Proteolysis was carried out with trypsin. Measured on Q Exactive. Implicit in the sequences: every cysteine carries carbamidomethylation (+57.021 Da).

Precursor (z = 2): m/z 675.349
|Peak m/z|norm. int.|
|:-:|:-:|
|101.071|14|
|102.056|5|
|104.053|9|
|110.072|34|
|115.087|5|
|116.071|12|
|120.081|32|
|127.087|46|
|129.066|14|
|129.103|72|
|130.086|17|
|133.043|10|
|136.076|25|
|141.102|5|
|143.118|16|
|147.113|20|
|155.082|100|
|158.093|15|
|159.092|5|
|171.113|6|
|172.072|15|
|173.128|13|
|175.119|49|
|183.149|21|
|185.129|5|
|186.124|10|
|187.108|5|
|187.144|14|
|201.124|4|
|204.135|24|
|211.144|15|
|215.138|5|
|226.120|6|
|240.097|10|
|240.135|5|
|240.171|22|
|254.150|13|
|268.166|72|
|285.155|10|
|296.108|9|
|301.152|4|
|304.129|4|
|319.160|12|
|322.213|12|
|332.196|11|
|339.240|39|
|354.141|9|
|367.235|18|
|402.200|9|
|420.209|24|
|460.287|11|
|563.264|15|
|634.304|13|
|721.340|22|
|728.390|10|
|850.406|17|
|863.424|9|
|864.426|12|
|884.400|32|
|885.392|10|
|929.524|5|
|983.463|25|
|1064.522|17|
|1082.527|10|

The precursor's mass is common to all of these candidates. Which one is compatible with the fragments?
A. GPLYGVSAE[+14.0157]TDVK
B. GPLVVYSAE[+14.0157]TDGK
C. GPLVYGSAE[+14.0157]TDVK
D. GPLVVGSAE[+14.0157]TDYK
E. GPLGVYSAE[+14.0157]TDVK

B, GPLVVYSAE[+14.0157]TDGK. Compare the matched b and y ions: 4 for A, 13 for B, 6 for C, 7 for D and 4 for E.

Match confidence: 0.90
Assigned peaks: y1 at 147.113, y2 at 204.135, y3 at 319.160, y4 at 420.209, y5 at 563.264, y6 at 634.304, y7 at 721.340, y8 at 884.400, y9 at 983.463, y10 at 1082.527, b2 at 155.082, b3 at 268.166, b4 at 367.235, y1-H2O at 129.103, y1-NH3 at 130.086, y2-H2O at 186.124, y2-NH3 at 187.108, y3-H2O at 301.152, y4-H2O at 402.200, y10-H2O at 1064.522, a2 at 127.087, a3 at 240.171, a4 at 339.240, internal PL-CO at 183.149, internal PL at 211.144, immonium Y at 136.076